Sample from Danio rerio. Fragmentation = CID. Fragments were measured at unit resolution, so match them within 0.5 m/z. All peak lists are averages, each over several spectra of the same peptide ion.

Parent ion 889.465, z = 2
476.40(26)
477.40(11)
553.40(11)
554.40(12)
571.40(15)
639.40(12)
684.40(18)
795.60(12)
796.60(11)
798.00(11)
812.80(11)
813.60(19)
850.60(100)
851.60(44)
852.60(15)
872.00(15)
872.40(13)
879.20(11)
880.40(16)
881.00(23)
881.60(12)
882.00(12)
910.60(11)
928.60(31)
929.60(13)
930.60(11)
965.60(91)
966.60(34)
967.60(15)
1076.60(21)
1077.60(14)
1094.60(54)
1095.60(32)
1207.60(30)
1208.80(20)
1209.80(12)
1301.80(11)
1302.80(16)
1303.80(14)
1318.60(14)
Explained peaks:
y4	476.40
y5	639.40
y7	850.60
y8	965.60
y9	1094.60
y10	1207.60
b5	571.40
b6	684.40
b7	813.60
b8	928.60
b11	1302.80
y9-H2O	1076.60
b5-H2O	553.40
b5-NH3	554.40
b7-H2O	795.60
b8-H2O	910.60
p-H2O^2	880.40
y4 13C	477.40
y7 13C	851.60
b8 13C	929.60
y8 13C	966.60
y9 13C	1095.60
b11 13C	1303.80
Peptide call: LLSEKLEDPNYTLDK
Estimated probability: 90%
Alternative assignments: none
Mods: none | Elemental formula: C79H128N18O28 | Theoretical neutral mass: 1776.9145 Da | Share of listed intensity explained: 73% | Bond coverage: 6 of 14 | Order not fixed by the main ion series: L1-K5, P9-N10, T12-K15